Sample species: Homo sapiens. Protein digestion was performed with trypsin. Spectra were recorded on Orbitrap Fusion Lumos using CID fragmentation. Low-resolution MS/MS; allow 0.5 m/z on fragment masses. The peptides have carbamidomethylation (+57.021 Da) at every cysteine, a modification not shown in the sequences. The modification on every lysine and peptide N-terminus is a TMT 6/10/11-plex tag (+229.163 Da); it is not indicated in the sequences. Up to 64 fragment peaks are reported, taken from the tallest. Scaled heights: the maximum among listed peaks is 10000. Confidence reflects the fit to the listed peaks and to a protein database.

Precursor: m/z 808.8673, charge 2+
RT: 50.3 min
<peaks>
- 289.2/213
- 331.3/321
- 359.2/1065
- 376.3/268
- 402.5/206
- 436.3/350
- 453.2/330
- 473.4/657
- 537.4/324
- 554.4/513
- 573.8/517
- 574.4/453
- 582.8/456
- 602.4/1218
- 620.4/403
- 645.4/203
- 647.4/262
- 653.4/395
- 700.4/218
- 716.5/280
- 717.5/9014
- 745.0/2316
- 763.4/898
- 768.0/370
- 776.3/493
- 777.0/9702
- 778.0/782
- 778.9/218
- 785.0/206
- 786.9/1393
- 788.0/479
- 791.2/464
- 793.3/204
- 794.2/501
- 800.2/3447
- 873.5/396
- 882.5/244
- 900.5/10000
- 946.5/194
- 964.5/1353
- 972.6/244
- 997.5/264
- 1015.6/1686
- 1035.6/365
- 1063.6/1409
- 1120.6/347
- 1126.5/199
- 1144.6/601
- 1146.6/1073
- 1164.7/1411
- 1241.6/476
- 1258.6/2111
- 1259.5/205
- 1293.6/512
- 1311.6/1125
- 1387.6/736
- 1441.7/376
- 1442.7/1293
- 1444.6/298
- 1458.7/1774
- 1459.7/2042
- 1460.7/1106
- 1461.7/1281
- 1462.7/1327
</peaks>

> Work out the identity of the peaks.
453.2 [y3], 554.4 [y4], 653.4 [y5], 900.5 [y7], 1015.6 [y8], 1144.6 [y9], 1258.6 [y10], 359.2 [b1], 473.4 [b2], 602.4 [b3], 717.5 [b4], 964.5 [b6], 1063.6 [b7], 1164.7 [b8], 1311.6 [b9], 1442.7 [b10], 289.2 [y2-NH3], 436.3 [y3-NH3], 537.4 [y4-NH3], 882.5 [y7-H2O], 997.5 [y8-H2O], 1126.5 [y9-H2O], 1241.6 [y10-NH3], 700.4 [b4-NH3], 946.5 [b6-H2O], 1146.6 [b8-H2O], 1293.6 [b9-H2O], 331.3 [a1], 574.4 [a3], 1035.6 [a7], 800.2 [precursor-H2O(2+)], 1259.5 [y10 M+1]

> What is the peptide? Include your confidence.
ENEDSCVTFMR (99%)

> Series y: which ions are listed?
y3, y4, y5, y7, y8, y9 and y10.

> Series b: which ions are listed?
b1, b2, b3, b4, b6, b7, b8, b9 and b10.

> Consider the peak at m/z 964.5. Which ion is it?
m/z 964.5 corresponds to b6, i.e. the first 6 residues (ENEDSC), charge 1+.